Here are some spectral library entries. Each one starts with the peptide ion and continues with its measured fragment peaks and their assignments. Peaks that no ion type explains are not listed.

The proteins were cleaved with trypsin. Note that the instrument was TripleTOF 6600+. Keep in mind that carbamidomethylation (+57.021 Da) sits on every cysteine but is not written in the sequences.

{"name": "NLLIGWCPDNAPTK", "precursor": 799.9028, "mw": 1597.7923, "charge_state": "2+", "ions": [[147.113, 1, "y1"], [200.140, 20, "a2"], [228.135, 27, "b2"], [313.226, 8, "a3"], [324.192, 5, "b3-NH3"], [341.220, 57, "b3"], [345.213, 13, "y3"], [398.247, 3, "y4-H2O"], [416.248, 5, "y4"], [454.309, 9, "b4"], [517.225, 2, "int. IGWC"], [530.297, 4, "y5"], [629.798, 3, "y11++"], [697.402, 5, "b6"], [725.343, 4, "y7-NH3"], [742.373, 32, "y7"], [840.399, 1, "b7-NH3"], [857.443, 5, "b7"], [885.377, 4, "y8-NH3"], [902.400, 40, "y8"], [1088.490, 17, "y9"], [1128.469, 1, "y10-NH3"], [1145.505, 100, "y10"], [1254.608, 4, "b11"], [1258.593, 65, "y11"], [1371.671, 4, "y12"]]}
Confidence: 99%

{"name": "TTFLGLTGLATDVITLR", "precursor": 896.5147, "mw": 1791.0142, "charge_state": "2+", "ions": [[171.112, 8, "int. LG"], [175.116, 18, "y1"], [332.160, 18, "b3-H2O"], [350.171, 36, "b3"], [520.277, 18, "b5"], [601.415, 9, "y5"], [886.497, 18, "b9-H2O"], [888.504, 39, "y8"], [1058.616, 100, "y10"], [1141.660, 18, "y11-H2O"], [1159.664, 91, "y11"], [1272.763, 18, "y12"], [1329.768, 37, "y13"]]}
Confidence: 99%